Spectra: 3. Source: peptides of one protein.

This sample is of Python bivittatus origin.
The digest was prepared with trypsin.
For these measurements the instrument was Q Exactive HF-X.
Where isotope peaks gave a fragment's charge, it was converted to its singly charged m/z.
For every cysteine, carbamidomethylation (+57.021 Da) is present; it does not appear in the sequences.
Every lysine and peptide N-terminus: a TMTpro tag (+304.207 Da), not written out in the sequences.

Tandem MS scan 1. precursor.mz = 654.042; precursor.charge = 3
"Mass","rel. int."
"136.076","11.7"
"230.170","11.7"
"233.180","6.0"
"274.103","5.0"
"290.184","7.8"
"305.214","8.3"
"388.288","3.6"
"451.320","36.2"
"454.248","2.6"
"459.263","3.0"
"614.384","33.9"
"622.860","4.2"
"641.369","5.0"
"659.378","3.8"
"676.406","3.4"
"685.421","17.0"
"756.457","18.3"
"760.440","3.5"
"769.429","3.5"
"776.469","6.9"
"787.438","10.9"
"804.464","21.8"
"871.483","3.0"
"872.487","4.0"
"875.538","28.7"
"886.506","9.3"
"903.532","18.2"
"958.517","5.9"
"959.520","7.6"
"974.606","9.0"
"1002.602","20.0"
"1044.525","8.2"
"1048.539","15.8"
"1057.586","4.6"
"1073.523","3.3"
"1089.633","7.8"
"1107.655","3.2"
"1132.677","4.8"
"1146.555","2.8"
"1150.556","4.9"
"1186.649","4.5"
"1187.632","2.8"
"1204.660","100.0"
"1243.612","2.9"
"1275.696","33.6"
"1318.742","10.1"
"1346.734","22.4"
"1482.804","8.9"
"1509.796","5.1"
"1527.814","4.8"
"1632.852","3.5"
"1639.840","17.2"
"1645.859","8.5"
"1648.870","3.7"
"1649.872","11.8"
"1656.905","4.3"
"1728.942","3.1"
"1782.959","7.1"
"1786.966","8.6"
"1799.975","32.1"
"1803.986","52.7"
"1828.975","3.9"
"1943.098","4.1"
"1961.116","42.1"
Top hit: RNTQVVSDAAYK (confident)
Annotation: Y immonium (136.076) | int SDA (274.103) | intact tag (305.214) | y_1 (451.320) | y_2 (614.384) | b_3-NH3 (659.378) | b_3 (676.406) | y_3 (685.421) | y_4 (756.457) | a_4 (776.469) | b_4-NH3 (787.438) | b_4 (804.464) | y_5 (871.483) | a_5 (875.538) | b_5-NH3 (886.506) | b_5 (903.532) | y_6 (958.517) | a_6 (974.606) | b_6 (1002.602) | y_7 (1057.586) | b_7 (1089.633) | b_8-H2O (1186.649) | b_8-NH3 (1187.632) | b_8 (1204.660) | b_9 (1275.696) | a_10 (1318.742) | b_10 (1346.734) | b_11 (1509.796)

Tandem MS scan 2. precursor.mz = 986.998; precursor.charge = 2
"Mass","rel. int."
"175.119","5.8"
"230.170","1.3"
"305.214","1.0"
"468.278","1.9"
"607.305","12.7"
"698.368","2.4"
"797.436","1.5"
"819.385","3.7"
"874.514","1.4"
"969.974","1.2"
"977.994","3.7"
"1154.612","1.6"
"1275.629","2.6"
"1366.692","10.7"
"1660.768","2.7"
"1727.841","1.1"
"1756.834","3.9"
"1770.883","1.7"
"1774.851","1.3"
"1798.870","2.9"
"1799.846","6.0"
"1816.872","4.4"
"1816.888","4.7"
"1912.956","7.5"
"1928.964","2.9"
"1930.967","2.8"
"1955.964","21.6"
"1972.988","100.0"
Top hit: YTEVSNRPDVMMAR (confident)
Annotation: y_1 (175.119) | intact tag (305.214) | b_1 (468.278) | y_5 (607.305) | b_3 (698.368) | b_4 (797.436) | y_7 (819.385) | p-H2O++ (977.994) | b_7 (1154.612) | y_11 (1275.629) | b_9 (1366.692) | b_12 (1727.841) | a_13 (1770.883) | b_13 (1798.870) | p (1972.988)

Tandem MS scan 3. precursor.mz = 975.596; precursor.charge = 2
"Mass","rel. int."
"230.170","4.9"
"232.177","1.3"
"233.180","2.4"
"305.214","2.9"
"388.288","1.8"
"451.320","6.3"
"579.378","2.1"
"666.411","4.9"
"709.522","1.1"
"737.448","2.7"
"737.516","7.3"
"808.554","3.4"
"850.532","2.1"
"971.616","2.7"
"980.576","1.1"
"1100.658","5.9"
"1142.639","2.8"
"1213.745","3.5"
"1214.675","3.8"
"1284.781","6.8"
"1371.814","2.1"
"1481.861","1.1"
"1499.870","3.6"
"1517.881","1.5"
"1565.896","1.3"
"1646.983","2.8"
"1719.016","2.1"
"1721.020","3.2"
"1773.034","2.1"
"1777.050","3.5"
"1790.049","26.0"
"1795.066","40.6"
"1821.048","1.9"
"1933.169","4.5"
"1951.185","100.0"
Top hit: KAYELASQK (confident)
Annotation: intact tag (305.214) | y_1 (451.320) | y_2 (579.378) | y_3 (666.411) | a_1 (709.522) | y_4 (737.448) | b_1 (737.516) | b_2 (808.554) | y_5 (850.532) | b_3 (971.616) | b_4 (1100.658) | y_7 (1142.639) | b_5 (1213.745) | b_6 (1284.781) | b_7 (1371.814) | b_8-H2O (1481.861) | b_8 (1499.870)

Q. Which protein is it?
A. Nebulette isoform X1 (NEBL, A0A9F2NVJ8).

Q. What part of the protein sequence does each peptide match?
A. YTEVSNRPDVMMAR (172-185), KAYELASQK (548-556), RNTQVVSDAAYK (784-795).

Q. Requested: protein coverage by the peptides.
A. In residues: 35 of 983, or 4%.